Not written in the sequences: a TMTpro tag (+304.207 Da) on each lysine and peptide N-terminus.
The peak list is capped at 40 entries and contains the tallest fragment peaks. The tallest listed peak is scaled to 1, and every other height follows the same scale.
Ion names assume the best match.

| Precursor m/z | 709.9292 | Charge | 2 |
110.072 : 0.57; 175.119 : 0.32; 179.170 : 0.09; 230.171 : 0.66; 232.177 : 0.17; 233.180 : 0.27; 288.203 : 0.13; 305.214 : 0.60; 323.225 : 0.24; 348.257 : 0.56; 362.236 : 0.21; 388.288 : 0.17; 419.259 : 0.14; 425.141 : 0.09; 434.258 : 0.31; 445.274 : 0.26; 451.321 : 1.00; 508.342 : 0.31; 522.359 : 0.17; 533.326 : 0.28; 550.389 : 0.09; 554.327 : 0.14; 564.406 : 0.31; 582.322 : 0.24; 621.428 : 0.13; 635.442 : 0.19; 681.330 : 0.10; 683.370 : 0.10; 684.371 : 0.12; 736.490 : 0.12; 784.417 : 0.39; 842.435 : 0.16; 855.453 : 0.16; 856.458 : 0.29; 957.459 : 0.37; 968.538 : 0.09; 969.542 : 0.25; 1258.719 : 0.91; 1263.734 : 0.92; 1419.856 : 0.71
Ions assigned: 305.214 tag ion, 362.236 b1, 419.259 b2, 451.321 y1, 554.327 a3, 564.406 y2, 582.322 b3, 635.442 y3, 683.370 b4, 736.490 y4, 784.417 b5, 855.453 b6, 968.538 b7
Putative peptide: GGYTTALK
Estimated confidence: 99%
Mods: only the fixed ones
Molecular formula: C52[13C]14H109N11[15N]4O18
Calculated monoisotopic mass: 1417.8426 Da
Bond coverage: 7 of 7
Organism: Homo sapiens
Neutral mass: 1417.844 Da
Residues the ladder does not order: none

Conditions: The material is from Homo sapiens. Protein cleavage by trypsin. Acquisition was done on Q Exactive HF-X. Where isotope peaks gave a fragment's charge, it was converted to its singly charged m/z.